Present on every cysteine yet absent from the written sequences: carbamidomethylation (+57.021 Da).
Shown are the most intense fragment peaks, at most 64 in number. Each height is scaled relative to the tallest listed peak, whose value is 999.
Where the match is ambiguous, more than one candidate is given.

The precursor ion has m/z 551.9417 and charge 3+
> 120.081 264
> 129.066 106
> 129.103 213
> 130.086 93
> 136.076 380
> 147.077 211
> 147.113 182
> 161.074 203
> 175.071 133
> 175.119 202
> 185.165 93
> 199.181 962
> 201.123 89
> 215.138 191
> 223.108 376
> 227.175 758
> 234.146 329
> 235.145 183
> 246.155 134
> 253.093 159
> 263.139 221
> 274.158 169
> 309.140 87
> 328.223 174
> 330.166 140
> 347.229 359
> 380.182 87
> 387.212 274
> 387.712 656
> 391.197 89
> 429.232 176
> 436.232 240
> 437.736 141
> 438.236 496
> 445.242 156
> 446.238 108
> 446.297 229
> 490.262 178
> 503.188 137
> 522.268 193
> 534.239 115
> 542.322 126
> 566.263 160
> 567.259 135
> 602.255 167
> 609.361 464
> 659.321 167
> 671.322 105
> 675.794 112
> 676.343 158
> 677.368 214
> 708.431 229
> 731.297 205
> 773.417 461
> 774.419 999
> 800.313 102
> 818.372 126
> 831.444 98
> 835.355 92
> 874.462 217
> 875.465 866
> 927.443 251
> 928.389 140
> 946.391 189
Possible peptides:
1. SYDHVESQVYVLSK (prob. 0.99)
Modified residues: none | Calculated mass: 1652.8046 Da | Precursor mass error: -0.8 ppm | Bond coverage: 9 of 13 | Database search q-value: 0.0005 | Protein match: Elongation factor Tu (PSYICH_LOCUS1584, A0A9P0G7E2) | Taxon: Psylliodes chrysocephalus | Neutral mass: 1652.803 Da | Stretches of unproven order: S1-H4, S7-Q8
Annotated peaks:
m/z 147.113: y1
m/z 234.146: y2
m/z 347.229: y3
m/z 446.297: y4
m/z 609.361: y5
m/z 708.431: y6
m/z 503.188: b4
m/z 602.255: b5
m/z 731.297: b6
m/z 946.391: b8
m/z 129.103: y1-H2O
m/z 130.086: y1-NH3
m/z 215.138: y4-NH3(2+)
m/z 223.108: a2
m/z 136.076: imm(Y)
Probably co-isolated: LITPSVVSER (2+, m/z 550.82): y1 175.119, b2 227.175, b3 328.223, y3 391.197, y4 490.262, y7 773.417, y8 874.462

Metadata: Organism: Psylliodes chrysocephalus. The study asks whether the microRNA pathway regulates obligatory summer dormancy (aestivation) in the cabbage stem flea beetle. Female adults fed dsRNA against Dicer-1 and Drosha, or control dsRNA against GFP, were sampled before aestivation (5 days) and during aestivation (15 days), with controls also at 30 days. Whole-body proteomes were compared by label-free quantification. The proteins had been digested by trypsin. Fragmentation was carried out by HCD, with Q Exactive as the instrument.